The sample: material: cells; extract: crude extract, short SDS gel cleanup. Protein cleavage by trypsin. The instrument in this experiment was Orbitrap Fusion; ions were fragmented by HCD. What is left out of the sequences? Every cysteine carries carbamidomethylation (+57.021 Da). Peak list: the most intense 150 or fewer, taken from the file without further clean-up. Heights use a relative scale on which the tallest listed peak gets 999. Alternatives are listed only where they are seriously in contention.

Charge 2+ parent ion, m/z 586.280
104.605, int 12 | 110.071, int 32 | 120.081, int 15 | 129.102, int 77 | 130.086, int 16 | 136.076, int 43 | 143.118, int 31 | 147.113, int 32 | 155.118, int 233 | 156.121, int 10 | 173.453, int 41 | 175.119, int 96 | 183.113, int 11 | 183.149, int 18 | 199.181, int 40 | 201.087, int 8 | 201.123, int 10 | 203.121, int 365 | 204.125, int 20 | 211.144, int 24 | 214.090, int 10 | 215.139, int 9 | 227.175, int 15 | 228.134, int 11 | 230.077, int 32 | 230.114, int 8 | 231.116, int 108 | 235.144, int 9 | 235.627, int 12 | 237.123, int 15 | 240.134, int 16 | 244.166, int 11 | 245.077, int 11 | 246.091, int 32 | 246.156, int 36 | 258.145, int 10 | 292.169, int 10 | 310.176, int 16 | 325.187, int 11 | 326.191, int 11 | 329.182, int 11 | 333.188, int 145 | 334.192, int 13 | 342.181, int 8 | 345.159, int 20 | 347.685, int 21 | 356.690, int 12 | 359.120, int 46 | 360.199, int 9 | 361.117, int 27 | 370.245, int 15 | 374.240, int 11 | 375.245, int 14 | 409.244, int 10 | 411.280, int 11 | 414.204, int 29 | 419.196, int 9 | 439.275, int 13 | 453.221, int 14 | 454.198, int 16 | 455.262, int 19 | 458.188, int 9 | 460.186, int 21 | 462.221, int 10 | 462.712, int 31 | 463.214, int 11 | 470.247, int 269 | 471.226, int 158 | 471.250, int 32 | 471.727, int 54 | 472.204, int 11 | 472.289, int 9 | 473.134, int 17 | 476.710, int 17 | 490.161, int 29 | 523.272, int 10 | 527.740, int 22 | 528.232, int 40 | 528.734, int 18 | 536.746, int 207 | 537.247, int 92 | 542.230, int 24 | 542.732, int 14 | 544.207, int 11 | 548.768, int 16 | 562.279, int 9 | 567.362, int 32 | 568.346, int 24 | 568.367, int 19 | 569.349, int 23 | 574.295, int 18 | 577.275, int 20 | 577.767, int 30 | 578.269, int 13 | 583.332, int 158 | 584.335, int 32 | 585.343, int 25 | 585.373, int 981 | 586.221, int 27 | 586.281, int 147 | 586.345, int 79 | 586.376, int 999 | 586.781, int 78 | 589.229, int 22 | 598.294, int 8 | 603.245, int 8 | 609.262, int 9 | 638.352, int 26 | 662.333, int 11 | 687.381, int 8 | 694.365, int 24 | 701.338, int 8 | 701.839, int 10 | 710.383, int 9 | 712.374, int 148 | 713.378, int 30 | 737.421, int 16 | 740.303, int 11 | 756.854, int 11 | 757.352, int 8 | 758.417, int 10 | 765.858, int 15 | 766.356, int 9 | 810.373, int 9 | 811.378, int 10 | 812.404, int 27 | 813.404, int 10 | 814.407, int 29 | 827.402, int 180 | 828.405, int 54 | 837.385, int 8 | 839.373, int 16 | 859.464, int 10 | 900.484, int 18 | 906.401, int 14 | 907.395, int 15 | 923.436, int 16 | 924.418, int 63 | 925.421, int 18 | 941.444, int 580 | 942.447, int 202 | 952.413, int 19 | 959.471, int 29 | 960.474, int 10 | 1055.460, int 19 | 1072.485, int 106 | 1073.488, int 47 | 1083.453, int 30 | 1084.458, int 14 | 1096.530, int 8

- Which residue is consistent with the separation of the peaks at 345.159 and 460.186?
  The distance between the peaks is 115.027, which fits the residue mass of aspartate (D), 115.027.

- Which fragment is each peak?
  175.119 y1; 246.156 y2; 333.188 y3; 470.247 y4; 583.332 y5; 292.169 y5(2+); 712.374 y6; 356.690 y6(2+); 827.402 y7; 414.204 y7(2+); 941.444 y8; 471.226 y8(2+); 1072.485 y9; 536.746 y9(2+); 231.116 b2; 345.159 b3; 460.186 b4; 589.229 b5; 839.373 b7; 453.221 y4-NH3; 694.365 y6-H2O; 347.685 y6-H2O(2+); 810.373 y7-NH3; 923.436 y8-H2O; 924.418 y8-NH3; 462.221 y8-H2O(2+); 462.712 y8-NH3(2+); 1055.460 y9-NH3; 527.740 y9-H2O(2+); 528.232 y9-NH3(2+); 203.121 a2; 811.378 a7; 577.275 parent-H2O(2+); 577.767 parent-NH3(2+); 586.281 parent(2+); 230.077 int. ND; 245.077 int. DE; 246.091 int. MN; 359.120 int. NDE; 361.117 int. MND; 472.204 int. NDEI; 490.161 int. MNDE; 110.071 immonium H; 204.125 a2 M+1; 334.192 y3 M+1; 463.214 y8-NH3(2+) M+1; 471.250 y4 M+1; 471.727 y8(2+) M+1; 528.734 y9-NH3(2+) M+1; 537.247 y9(2+) M+1; 578.269 parent-NH3(2+) M+1; 584.335 y5 M+1; 586.781 parent(2+) M+1; 713.378 y6 M+1; 828.405 y7 M+1; 925.421 y8-NH3 M+1; 942.447 y8 M+1; 1073.488 y9 M+1

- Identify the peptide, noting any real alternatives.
  VMNDEIHSAR
Estimated confidence: 99%

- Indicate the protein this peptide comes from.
  L-asparagine amidohydrolase (ansB, A0A2D3WDS0, Sulfurospirillum cavolei), residues 171 to 180 (other genes whose proteins hold it: 1).

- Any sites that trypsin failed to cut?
  None were missed.